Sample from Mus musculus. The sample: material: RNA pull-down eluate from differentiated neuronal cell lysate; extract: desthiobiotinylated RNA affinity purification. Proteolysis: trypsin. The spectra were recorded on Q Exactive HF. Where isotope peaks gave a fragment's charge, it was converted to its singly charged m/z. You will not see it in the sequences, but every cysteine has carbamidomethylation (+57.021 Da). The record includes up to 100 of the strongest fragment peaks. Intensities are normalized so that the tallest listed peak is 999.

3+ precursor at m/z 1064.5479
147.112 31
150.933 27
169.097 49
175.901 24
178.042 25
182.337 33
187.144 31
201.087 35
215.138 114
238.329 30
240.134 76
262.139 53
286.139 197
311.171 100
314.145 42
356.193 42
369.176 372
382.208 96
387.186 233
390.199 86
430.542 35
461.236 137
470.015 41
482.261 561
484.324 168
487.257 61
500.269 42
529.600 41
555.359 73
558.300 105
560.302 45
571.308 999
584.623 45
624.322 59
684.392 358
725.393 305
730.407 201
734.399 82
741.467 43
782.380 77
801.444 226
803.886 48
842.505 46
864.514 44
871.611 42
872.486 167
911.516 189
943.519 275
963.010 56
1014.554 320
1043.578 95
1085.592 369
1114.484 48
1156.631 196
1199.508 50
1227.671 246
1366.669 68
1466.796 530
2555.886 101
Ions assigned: 571.308 -> b6, 482.261 -> b5-H2O, 1466.796 -> y18, 369.176 -> b4-H2O, 1085.592 -> y13, 684.392 -> b7, 1014.554 -> y12, 725.393 -> y18-NH3(2+), 943.519 -> y11, 1227.671 -> y15, 387.186 -> b4, 801.444 -> y9, 730.407 -> y8, 286.139 -> b3, 1156.631 -> y14, 911.516 -> b9, 872.486 -> y10, 461.236 -> y5, 215.138 -> internal-TI, 311.171 -> internal-PAAA, 382.208 -> internal-PAAAA, 390.199 -> y4, 240.134 -> internal-PAA, 262.139 -> y2, 169.097 -> internal-PA, 560.302 -> y6, 314.145 -> internal-GQQ, 500.269 -> b5, 147.112 -> y1, 187.144 -> internal-TI-CO
ID: (ac)-ATATIALQVNGQQGGGSEPAAAAAAAAAAVVAAGDK, firm
Mods: acetylation on the N-terminus; Formula: C134H223N41O49; Monoisotopic mass: 3190.6218 Da; Bonds covered: 20 of 35; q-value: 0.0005; Protein: Poly(U)-binding-splicing factor PUF60 (Puf60, Q3UEB3); Residues: 2-37; Measured neutral mass: 3190.622 Da; Order not shown by the fragments: A1-A3, Q8-V9, N10-E18, P19-A21, A29-V30, A33-G34